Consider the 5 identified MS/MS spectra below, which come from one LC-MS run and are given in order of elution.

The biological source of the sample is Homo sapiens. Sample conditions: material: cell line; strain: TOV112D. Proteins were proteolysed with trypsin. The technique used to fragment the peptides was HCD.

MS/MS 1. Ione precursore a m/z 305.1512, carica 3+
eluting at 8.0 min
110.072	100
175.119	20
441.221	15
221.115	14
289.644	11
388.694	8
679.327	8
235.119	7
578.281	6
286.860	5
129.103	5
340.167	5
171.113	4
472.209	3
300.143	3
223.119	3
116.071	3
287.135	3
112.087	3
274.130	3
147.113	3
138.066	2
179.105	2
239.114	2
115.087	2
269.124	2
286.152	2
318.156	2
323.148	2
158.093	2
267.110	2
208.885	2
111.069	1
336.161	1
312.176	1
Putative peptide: HPTHHER [near certain, 99%]
Fragment ions: 175.119 = y1; 441.221 = y3; 221.115 = y3++; 578.281 = y4; 289.644 = y4++; 679.327 = y5; 340.167 = y5++; 388.694 = y6++; 235.119 = b2; 158.093 = y1-NH3; 286.152 = y2-H2O; 287.135 = y2-NH3; 318.156 = b3-H2O; 239.114 = TH internal; 267.110 = HE internal; 110.072 = Imm-H; 112.087 = Imm-R-NH3

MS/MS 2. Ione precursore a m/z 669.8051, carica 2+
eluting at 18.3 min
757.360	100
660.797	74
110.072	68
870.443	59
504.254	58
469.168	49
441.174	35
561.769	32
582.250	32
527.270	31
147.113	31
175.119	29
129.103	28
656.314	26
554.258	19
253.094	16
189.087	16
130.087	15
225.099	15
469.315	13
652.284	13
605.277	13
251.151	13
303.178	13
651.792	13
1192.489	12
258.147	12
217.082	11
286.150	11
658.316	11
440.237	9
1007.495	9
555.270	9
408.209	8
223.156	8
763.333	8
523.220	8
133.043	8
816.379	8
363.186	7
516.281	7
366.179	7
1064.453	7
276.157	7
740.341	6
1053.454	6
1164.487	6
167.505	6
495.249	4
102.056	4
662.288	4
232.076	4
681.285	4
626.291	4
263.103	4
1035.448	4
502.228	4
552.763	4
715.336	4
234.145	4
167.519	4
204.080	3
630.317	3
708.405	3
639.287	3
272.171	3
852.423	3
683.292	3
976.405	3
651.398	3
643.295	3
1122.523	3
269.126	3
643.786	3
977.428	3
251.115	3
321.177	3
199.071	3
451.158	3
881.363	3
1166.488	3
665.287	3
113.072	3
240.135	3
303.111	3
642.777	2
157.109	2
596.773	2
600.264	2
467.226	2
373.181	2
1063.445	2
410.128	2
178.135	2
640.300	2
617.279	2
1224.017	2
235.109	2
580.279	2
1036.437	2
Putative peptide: SEDHLTESHQR [near certain, 99%]
Fragment ions: 175.119 = y1; 303.178 = y2; 440.237 = y3; 527.270 = y4; 656.314 = y5; 757.360 = y6; 870.443 = y7; 1007.495 = y8; 504.254 = y8++; 1122.523 = y9; 561.769 = y9++; 626.291 = y10++; 217.082 = b2; 469.168 = b4; 582.250 = b5; 683.292 = b6; 1036.437 = b9; 1164.487 = b10; 157.109 = y1-H2O; 286.150 = y2-NH3; 639.287 = y5-NH3; 740.341 = y6-NH3; 495.249 = y8-H2O++; 552.763 = y9-H2O++; 617.279 = y10-H2O++; 199.071 = b2-H2O; 451.158 = b4-H2O; 665.287 = b6-H2O; 881.363 = b8-H2O; 189.087 = a2; 441.174 = a4; 554.258 = a5; 660.797 = prec-H2O++; 223.156 = HL-CO internal; 225.099 = SH internal; 251.151 = HL internal; 253.094 = DH internal; 366.179 = DHL internal; 467.226 = DHLT internal; 102.056 = Imm-E; 110.072 = Imm-H

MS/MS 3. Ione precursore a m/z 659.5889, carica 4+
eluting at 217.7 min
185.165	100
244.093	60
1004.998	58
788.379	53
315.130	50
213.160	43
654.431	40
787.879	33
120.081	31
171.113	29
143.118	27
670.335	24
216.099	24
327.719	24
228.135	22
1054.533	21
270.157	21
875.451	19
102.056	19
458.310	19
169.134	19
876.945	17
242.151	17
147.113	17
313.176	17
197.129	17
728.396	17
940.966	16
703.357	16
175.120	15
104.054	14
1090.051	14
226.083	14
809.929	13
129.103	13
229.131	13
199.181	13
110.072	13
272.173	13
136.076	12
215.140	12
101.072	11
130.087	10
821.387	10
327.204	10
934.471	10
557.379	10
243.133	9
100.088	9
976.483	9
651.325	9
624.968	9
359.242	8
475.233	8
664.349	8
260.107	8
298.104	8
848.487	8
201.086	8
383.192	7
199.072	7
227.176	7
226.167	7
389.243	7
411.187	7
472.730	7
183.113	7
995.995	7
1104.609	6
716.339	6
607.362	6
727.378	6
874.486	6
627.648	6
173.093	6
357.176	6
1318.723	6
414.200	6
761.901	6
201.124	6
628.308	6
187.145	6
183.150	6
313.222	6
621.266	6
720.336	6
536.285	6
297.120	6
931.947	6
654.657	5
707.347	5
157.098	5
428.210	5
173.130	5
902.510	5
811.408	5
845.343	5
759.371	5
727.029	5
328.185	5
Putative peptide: VLNEAVGAMMYHTITLTREDLEK selected as M+1 [very likely, 85%]
Fragment ions: 147.113 = y1; 389.243 = y3; 1318.723 = y11; 728.396 = y12++; 809.929 = y13++; 875.451 = y14++; 940.966 = y15++; 627.648 = y15+++; 976.483 = y16++; 651.325 = y16+++; 1004.998 = y17++; 670.335 = y17+++; 1054.533 = y18++; 703.357 = y18+++; 1090.051 = y19++; 213.160 = b2; 327.204 = b3; 129.103 = y1-H2O; 130.087 = y1-NH3; 995.995 = y17-H2O++; 185.165 = a2; 228.135 = AVG internal; 260.107 = GAM internal; 297.120 = NEA-H2O internal; 315.130 = NEA internal; 357.176 = LNE internal; 414.200 = NEAV internal; 102.056 = Imm-E; 104.054 = Imm-M; 110.072 = Imm-H; 136.076 = Imm-Y

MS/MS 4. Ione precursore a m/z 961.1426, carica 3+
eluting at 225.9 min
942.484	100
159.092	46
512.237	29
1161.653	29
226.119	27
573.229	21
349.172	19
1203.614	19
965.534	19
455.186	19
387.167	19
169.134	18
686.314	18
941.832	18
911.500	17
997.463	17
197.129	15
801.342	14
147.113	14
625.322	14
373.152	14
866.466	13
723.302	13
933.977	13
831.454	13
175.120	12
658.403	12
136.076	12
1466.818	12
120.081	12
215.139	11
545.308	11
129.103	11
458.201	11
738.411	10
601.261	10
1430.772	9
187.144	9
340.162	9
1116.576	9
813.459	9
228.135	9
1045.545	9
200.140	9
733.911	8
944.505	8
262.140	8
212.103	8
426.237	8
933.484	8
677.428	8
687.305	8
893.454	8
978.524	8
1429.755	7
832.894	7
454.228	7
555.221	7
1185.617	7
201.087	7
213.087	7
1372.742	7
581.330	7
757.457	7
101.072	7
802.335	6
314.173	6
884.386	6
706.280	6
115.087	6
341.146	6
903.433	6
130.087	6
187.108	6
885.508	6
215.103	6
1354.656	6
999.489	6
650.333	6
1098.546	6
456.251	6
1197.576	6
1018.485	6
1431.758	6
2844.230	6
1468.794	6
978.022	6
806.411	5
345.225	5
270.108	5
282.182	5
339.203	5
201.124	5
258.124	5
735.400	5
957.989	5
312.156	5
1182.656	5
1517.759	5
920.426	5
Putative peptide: AEWADIDPVPQNDGPNPVVQIIYSDK selected as M+1 [very likely, 90%]
Fragment ions: 147.113 = y1; 262.140 = y2; 349.172 = y3; 512.237 = y4; 625.322 = y5; 738.411 = y6; 866.466 = y7; 965.534 = y8; 1161.653 = y10; 581.330 = y10++; 1372.742 = y12; 1429.755 = y13; 942.484 = y17++; 201.087 = b2; 387.167 = b3; 458.201 = b4; 573.229 = b5; 686.314 = b6; 801.342 = b7; 997.463 = b9; 129.103 = y1-H2O; 130.087 = y1-NH3; 933.484 = y17-H2O++; 933.977 = y17-NH3++; 555.221 = b5-H2O; 169.134 = PV-CO internal; 197.129 = PV internal; 200.140 = VQ-CO internal; 212.103 = PN internal; 213.087 = DP internal; 226.119 = PQ internal; 228.135 = VQ internal; 258.124 = WA internal; 270.108 = DGP internal; 312.156 = DPV internal; 340.162 = PQN internal; 373.152 = WAD internal; 455.186 = PQND internal; 101.072 = Imm-Q; 136.076 = Imm-Y; 159.092 = Imm-W

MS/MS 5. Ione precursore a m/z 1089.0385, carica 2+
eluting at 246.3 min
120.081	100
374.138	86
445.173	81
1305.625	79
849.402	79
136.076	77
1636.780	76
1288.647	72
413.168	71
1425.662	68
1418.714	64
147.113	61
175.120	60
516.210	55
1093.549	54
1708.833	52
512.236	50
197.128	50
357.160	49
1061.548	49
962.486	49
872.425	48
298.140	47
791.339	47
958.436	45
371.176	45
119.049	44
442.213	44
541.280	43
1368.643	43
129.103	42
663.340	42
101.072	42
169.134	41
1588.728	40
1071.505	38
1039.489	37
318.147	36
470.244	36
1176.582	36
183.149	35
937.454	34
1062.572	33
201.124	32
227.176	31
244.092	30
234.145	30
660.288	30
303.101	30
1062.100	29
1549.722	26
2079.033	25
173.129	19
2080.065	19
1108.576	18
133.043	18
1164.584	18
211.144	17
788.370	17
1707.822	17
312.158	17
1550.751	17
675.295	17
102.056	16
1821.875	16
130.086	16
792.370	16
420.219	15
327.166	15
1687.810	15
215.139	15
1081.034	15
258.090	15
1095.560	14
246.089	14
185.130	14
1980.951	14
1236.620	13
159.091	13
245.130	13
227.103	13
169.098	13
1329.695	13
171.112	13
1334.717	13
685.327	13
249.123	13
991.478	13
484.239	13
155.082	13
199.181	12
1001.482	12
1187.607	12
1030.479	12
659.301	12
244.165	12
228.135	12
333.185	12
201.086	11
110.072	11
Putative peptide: VPC[Carbamidomethyl]LASMIEDVLGEGSVSASR [near certain, 99%]
Fragment ions: 175.120 = y1; 333.185 = y3; 420.219 = y4; 663.340 = y7; 792.370 = y8; 849.402 = y9; 962.486 = y10; 1061.548 = y11; 1176.582 = y12; 1305.625 = y13; 1418.714 = y14; 1549.722 = y15; 1636.780 = y16; 1707.822 = y17; 1980.951 = y19; 1039.489 = y20++; 197.128 = b2; 357.160 = b3; 470.244 = b4; 541.280 = b5; 872.425 = b8; 1001.482 = b9; 1030.479 = y20-H2O++; 169.134 = a2; 244.092 = GEG internal; 371.176 = PC[Carbamidomethyl]L internal; 442.213 = PC[Carbamidomethyl]LA internal; 102.056 = Imm-E; 133.043 = Imm-C(cam)